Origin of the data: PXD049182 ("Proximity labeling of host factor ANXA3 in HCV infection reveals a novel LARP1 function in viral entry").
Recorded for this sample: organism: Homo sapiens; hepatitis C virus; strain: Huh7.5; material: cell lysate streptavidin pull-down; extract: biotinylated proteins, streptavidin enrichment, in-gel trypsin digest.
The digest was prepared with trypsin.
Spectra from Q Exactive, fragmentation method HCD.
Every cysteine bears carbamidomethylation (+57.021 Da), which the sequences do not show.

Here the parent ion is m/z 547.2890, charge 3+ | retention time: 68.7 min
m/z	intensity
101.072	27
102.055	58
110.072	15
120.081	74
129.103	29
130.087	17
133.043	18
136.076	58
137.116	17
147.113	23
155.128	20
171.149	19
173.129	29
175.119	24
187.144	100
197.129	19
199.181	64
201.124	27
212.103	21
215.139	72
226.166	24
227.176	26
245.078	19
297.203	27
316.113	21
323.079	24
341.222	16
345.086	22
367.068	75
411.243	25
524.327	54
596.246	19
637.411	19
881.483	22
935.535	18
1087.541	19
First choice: TIAECLADELINAAK(+8) (confidence 0.99)
Modifications: a heavy SILAC label on K15; Theoretical neutral mass: 1638.8378 Da; Error: +4.5 ppm; Bond coverage: 8 of 14; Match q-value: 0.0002
Annotated peaks:
155.128 → y1 +K(+8)
226.166 → y2 +A
297.203 → y3 +A
411.243 → y4 +N
524.327 → y5 +I
637.411 → y6 +L
881.483 → y8 +DE
215.139 → b2 +TI
137.116 → y1-H2O
197.129 → b2-H2O
187.144 → a2
316.113 → int ADE
341.222 → int LIN
102.055 → Imm-E
133.043 → Imm-C(cam)